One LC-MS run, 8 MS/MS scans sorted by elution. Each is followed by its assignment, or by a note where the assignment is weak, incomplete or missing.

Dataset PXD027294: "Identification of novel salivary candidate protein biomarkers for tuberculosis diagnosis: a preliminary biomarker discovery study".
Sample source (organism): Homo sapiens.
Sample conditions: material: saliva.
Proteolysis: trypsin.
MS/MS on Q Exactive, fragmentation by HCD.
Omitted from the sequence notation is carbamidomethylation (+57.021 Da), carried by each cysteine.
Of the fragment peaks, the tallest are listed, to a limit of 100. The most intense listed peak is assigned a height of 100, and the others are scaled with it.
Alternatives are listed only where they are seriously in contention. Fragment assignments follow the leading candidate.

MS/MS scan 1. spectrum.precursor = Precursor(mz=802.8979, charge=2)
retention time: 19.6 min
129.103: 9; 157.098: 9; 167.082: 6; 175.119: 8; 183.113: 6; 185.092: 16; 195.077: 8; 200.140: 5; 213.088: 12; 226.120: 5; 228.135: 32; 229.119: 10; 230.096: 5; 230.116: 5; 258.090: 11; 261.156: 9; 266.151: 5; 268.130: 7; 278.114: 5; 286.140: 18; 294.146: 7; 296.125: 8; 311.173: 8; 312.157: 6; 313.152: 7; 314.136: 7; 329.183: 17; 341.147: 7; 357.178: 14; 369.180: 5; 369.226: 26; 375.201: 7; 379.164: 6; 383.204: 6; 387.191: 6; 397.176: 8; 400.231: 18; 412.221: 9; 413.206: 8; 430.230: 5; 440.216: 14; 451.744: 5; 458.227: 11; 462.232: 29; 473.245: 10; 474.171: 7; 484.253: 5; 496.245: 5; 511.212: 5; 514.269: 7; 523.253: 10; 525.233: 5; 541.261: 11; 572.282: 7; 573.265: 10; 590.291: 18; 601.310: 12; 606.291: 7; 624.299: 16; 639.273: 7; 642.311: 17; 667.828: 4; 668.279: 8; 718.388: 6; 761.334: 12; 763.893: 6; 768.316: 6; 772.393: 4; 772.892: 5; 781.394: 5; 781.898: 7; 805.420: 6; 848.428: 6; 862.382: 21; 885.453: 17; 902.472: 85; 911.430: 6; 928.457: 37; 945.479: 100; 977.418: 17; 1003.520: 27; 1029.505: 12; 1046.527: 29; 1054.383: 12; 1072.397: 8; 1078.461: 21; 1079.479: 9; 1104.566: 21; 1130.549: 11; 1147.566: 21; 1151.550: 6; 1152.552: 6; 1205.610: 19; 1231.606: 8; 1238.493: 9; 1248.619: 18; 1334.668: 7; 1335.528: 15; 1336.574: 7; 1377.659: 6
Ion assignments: y2 +NK (261.156), y3 +N (375.201), y4 +S (462.232), y5 +Q (590.291), y7 +SK(+43.01) (848.428), y8 +P (945.479), y8^2 (473.245), y9 +T (1046.527), y10 +T (1147.566), y11 +T (1248.619), y12 +E (1377.659), b3 +AGV (228.135), b4 +E (357.178), b5 +T (458.227), b11^2 (572.282), y1-H2O (129.103), y5-NH3 (573.265), y8-NH3 (928.457), y9-NH3 (1029.505), y10-NH3 (1130.549), y11-NH3 (1231.606), b5-H2O (440.216), b6-H2O (541.261), b7-H2O (642.311), a3 (200.140), a4 (329.183), a5 (430.230), GVE-H2O internal (268.130), GVE internal (286.140), GVET internal (387.191), PSK(+43.01)Q internal (484.253)
Top candidate: AGVETTTPSK(+43.01)QSNNK [0.85]
Theoretical neutral mass: 1603.7802 Da; Share of listed intensity explained: 42%; Bond coverage: 10 of 14; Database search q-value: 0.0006

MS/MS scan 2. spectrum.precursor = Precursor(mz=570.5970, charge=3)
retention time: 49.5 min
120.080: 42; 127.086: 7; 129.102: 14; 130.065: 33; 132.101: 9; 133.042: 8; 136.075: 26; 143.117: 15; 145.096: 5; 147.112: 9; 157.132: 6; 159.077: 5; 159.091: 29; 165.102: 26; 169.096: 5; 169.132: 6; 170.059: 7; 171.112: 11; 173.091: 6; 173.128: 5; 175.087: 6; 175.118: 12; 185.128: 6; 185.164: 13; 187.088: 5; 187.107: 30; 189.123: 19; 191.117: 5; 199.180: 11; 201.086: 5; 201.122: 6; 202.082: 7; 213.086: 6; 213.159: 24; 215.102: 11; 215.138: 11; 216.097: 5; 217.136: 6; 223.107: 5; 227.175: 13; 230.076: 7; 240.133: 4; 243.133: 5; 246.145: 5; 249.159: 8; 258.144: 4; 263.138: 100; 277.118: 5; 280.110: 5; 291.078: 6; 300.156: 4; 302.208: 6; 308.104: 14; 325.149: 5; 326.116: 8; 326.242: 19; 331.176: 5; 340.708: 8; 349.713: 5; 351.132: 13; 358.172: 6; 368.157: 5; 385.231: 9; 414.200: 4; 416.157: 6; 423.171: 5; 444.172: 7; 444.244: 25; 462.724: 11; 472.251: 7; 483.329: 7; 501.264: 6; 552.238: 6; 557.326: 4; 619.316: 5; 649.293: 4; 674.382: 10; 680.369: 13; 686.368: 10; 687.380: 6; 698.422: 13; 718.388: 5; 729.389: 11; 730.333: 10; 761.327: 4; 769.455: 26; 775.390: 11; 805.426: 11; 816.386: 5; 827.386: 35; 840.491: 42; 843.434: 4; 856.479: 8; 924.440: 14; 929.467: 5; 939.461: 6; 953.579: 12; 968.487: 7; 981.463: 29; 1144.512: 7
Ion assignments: y1 +K (147.112), y5 (501.264), y7 +ND (730.333), y8 +P (827.386), y8^2 (414.200), y9 +P (924.440), y9^2 (462.724), y10 +G (981.463), b2 +DV (215.102), b4 +ND (444.172), y1-H2O (129.102), a2 (187.107), Imm-W (159.091)
Top candidate: DVNDWVGPPNDN(-17.03)GVTK [0.50]; else DVNDWVGPPN(-17.03)DNGVTK [0.20]

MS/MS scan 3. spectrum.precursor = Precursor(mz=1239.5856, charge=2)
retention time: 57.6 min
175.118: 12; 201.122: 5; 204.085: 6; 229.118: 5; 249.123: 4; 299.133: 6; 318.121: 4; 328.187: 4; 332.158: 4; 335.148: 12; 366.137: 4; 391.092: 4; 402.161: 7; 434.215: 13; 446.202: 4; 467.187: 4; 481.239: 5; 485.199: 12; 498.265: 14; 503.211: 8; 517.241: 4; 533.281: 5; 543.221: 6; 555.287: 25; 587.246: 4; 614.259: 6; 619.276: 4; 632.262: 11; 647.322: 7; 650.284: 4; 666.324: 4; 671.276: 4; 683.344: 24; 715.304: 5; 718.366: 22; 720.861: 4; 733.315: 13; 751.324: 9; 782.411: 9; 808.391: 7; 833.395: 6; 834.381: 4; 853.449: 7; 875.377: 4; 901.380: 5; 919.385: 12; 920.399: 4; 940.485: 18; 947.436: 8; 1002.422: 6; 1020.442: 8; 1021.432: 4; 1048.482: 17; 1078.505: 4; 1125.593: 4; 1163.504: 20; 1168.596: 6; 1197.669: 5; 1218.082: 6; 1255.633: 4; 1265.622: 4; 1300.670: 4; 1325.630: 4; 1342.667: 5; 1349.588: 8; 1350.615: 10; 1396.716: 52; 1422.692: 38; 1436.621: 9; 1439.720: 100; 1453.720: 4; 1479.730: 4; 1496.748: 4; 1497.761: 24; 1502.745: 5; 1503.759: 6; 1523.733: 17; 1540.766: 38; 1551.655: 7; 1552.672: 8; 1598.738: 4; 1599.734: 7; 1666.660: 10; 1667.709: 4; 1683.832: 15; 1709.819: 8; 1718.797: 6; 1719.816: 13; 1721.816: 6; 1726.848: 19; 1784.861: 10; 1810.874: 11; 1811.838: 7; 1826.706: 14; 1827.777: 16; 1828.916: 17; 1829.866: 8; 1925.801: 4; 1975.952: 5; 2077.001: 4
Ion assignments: y1 +R (175.118), y4 +PPE (498.265), y5 +G (555.287), y14^2 (720.861), y17 +TWT (1828.916), y18 +F (1975.952), y19 +T (2077.001), b5 (402.161), b6 +T (503.211), b7 +F (650.284), b8 +T (751.324), y4-NH3 (481.239), y6-H2O (666.324), y13-H2O (1325.630), y14-H2O (1422.692), y15-H2O (1523.733), y16-H2O (1709.819), y17-H2O (1810.874), y17-NH3 (1811.838), b6-H2O (485.199), b7-H2O (632.262), b8-H2O (733.315), b9-H2O (919.385), b10-H2O (1020.442)
Top candidate: DASGATFTWTPSSGK(+43.01)SAVEGPPER [0.25]

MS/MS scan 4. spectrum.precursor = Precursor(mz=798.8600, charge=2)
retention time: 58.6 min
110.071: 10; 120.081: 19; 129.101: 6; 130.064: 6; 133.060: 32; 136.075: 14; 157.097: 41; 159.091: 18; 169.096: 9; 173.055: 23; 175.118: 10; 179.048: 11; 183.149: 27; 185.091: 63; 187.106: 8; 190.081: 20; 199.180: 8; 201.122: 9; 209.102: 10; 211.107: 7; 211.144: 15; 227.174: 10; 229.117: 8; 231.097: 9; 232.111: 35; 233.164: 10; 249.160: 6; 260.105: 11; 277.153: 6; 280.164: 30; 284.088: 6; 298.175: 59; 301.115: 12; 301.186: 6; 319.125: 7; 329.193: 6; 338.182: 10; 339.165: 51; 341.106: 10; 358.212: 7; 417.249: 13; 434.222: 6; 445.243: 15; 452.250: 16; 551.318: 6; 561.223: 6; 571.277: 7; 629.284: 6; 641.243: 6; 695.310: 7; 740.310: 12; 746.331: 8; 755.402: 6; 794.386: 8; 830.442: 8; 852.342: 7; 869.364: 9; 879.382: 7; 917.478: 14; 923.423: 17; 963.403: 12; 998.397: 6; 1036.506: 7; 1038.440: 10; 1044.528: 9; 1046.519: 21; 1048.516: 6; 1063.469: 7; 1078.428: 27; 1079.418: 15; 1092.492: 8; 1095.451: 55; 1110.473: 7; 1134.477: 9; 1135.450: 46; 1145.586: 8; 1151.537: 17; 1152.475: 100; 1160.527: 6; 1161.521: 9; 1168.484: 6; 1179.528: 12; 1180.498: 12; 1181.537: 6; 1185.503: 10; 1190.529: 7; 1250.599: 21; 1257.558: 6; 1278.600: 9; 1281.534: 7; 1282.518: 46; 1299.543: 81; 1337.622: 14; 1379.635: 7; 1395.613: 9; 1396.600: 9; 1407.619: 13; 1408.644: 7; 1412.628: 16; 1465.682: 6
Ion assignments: y1 +R (175.118), y2 +Y (338.182), y5 +QN(+0.98)N (695.310), y6 +V (794.386), y7 +E (923.423), y8 +I (1036.506), y9 +D (1151.537), y10 +W (1337.622), b2 +CV (260.105), b4 +WD (561.223), a2 (232.111), Imm-Y (136.075), Imm-W (159.091)
Top candidate: CVWDIEVQN(+0.98)NYR [0.40]; else CVWDIEVQNN(+0.98)YR [0.25]; else CVWDIEVQ(+0.98)NNYR [0.25]

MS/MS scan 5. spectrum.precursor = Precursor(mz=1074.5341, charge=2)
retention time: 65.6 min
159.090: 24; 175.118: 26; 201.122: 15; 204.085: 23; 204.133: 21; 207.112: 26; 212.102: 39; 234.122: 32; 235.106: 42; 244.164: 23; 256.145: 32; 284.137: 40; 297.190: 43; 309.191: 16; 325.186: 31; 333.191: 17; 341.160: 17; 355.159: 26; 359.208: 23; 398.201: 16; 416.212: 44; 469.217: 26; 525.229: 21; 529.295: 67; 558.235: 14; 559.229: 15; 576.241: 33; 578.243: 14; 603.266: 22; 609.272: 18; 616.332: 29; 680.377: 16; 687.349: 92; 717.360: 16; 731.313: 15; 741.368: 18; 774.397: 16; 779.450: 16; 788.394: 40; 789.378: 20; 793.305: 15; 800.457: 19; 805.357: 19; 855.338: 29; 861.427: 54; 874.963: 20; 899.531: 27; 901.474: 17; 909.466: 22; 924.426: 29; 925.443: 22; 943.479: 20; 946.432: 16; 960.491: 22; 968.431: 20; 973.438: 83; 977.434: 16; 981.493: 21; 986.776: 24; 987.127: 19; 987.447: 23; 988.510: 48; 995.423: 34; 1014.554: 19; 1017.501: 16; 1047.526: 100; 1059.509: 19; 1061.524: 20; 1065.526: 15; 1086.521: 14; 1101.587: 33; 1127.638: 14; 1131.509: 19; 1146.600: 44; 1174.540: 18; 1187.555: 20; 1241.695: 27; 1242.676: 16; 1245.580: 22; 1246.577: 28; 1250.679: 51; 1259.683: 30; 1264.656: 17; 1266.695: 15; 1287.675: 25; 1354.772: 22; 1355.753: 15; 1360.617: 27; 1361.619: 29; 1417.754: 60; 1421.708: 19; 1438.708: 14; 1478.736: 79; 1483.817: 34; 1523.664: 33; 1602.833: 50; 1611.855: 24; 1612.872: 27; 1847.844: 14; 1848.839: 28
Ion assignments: y1 +R (175.118), y3 +PS (359.208), y7 (800.457), y8 +V (899.531), y9 +D (1014.554), y10 +L (1127.638), y11 +N (1241.695), y12 +L (1354.772), y13 +E (1483.817), y14 +Q (1611.855), y15^2 +H (874.963), b7 (793.305), b17^2 (943.479), precursor-NH3^2 (1065.526), y14 isotope (1612.872)
Top candidate: DAPDHQELNLDVSLQLPSR via the M+1 peak [0.65]; else DAPDHQELN(+0.98)LDVSLQLPSR [0.20]

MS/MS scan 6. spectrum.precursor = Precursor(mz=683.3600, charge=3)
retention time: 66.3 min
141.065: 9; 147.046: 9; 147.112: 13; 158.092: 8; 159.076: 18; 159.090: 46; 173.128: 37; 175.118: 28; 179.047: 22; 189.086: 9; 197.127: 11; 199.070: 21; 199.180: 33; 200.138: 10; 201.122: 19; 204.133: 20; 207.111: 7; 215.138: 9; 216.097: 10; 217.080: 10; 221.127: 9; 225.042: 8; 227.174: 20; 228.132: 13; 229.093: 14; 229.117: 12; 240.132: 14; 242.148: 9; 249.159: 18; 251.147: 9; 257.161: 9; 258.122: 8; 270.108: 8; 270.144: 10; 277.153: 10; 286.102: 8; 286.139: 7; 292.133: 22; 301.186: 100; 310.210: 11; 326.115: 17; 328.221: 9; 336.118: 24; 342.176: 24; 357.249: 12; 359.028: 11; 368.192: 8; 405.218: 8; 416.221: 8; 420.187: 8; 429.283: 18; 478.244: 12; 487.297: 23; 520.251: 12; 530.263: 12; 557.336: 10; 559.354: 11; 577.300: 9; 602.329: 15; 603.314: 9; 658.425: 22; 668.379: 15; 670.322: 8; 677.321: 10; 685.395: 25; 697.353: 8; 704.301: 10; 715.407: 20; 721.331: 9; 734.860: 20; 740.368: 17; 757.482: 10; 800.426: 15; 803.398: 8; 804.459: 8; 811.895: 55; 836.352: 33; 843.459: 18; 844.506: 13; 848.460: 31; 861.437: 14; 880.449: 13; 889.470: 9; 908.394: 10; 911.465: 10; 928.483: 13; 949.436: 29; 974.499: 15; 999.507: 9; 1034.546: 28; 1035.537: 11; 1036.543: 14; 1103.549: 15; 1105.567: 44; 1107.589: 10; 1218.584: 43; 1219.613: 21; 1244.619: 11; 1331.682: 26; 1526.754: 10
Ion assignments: y1 +K (147.112), y2 +G (204.133), y3 +P (301.186), y4 +K (429.283), y5 +Q (557.336), y6 +Q (685.395), y7 +Y (848.460), y8 +W (1034.546), y15^2 (880.449), b2 +AS (159.076), b9^2 (478.244), y6-NH3 (668.379), y7-NH3^2 (416.221), b2-H2O (141.065), b3-NH3 (270.108), DLG internal (286.139), YQQ internal (420.187), LGWY internal (520.251), Imm-W (159.090)
Top candidate: ASQGIRNDLGWYQQKPGK via the M+2 peak [0.98]
Theoretical neutral mass: 2045.0443 Da; Share of listed intensity explained: 25%; Bond coverage: 11 of 17; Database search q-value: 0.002

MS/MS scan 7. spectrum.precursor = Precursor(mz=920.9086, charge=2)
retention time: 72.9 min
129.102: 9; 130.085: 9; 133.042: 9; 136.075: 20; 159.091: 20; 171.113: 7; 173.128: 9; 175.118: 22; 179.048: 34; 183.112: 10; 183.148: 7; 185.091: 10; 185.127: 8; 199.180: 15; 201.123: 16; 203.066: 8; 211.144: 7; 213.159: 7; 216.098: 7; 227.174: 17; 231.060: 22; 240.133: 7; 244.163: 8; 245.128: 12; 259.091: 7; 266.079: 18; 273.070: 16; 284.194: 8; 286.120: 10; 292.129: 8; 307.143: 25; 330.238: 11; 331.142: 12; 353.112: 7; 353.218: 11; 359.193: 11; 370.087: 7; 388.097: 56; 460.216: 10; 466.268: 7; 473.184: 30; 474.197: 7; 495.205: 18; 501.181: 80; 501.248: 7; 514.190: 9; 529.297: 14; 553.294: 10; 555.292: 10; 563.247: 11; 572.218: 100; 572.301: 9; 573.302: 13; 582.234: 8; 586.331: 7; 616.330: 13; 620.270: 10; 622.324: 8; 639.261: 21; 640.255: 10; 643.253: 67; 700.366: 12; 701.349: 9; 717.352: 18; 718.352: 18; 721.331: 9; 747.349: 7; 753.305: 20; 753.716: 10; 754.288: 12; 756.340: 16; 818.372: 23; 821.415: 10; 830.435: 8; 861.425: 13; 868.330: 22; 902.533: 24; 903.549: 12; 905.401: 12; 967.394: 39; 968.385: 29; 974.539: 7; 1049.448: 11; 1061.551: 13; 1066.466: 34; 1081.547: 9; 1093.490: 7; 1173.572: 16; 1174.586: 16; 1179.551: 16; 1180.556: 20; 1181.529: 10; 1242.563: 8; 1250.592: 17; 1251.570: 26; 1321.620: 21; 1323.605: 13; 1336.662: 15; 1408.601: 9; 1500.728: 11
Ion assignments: y1 +C (179.048), y2 +S (266.079), y3 +S (353.112), y5 +PL (563.247), y6 +G (620.270), y8 +PT (818.372), y9 +S (905.401), b2 +EE (259.091), Imm-C(cam) (133.042)
Top candidate: EEFCGLLSSPTGPLSSC [0.90]
Theoretical neutral mass: 1839.8019 Da; Share of listed intensity explained: 8%; Bond coverage: 8 of 16; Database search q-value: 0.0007

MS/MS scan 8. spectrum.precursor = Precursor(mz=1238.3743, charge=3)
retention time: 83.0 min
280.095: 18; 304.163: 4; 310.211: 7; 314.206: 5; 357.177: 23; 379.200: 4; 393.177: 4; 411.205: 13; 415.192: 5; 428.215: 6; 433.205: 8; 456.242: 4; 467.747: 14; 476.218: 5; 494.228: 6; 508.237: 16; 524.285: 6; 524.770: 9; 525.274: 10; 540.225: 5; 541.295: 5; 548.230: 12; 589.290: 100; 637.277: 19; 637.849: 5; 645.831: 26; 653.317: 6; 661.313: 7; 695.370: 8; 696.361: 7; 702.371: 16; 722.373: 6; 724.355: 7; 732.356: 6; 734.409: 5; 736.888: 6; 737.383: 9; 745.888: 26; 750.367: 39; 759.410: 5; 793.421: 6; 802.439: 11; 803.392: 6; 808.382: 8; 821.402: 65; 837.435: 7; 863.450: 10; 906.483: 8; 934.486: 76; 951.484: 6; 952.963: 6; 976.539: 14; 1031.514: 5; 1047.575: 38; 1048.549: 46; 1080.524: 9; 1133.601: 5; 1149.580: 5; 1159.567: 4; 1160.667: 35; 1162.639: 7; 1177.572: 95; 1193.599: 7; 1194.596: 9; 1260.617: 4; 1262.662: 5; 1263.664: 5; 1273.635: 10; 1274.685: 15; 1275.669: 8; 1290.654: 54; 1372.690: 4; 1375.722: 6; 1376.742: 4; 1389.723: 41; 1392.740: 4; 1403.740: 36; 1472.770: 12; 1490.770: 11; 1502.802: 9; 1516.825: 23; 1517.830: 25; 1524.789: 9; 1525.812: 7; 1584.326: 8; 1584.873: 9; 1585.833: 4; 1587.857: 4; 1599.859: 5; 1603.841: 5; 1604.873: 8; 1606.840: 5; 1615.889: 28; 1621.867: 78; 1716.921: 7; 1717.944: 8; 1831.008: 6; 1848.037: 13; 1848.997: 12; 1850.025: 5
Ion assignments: no ion series assigned
Top candidate: unidentified